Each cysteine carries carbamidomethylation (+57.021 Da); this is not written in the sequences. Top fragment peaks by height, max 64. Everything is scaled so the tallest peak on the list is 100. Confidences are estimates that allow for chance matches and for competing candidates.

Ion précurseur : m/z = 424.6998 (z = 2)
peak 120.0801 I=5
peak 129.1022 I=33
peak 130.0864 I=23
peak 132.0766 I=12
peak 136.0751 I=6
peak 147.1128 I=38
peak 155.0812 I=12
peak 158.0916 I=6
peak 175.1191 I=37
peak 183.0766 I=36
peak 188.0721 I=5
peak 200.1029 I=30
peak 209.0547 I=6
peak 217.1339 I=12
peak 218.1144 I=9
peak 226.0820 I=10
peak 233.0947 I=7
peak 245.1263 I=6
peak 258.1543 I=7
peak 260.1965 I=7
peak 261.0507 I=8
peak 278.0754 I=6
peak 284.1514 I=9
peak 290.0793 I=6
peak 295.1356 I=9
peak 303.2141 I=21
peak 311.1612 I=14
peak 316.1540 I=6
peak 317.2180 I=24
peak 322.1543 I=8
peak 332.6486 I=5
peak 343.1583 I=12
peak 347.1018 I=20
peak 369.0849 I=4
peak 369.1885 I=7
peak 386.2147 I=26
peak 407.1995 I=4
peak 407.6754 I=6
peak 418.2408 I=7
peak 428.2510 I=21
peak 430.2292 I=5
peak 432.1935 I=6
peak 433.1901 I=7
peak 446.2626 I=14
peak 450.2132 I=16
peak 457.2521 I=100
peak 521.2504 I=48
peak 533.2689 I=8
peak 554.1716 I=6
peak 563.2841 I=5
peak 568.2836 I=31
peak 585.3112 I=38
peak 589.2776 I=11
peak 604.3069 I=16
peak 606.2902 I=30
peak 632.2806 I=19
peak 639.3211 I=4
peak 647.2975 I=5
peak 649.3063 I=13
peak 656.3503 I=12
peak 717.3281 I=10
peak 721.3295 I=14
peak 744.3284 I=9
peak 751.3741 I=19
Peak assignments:
147.1128	y1
260.1965	y2
317.2180	y3
446.2626	y4
606.2902	y5
129.1022	y1-H2O
130.0864	y1-NH3
428.2510	y4-H2O
295.1356	y5-NH3(2+)
717.3281	y6-NH3
226.0820	b2-NH3
Leading candidate: NQCEGIK
Match confidence: 99%
Modifications: only the fixed ones
Molecular formula: C33H57N11O13S
Error: -0.9 ppm
Protein: Exportin-1 (XPO1, O14980)
Protein's organism: Homo sapiens
Measured neutral mass: 847.385 Da
Order not fixed by the main ion series: N1-Q2

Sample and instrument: Taxon: Homo sapiens. Recorded for this sample: strain: HEK293T; material: cells; genotype: 3x-FLAG empty vector; treatment: anti-FLAG pull-down; extract: anti-FLAG immunoprecipitation. Cleavage enzyme: trypsin. The mass spectrometer used was Orbitrap Fusion, with HCD as the fragmentation method.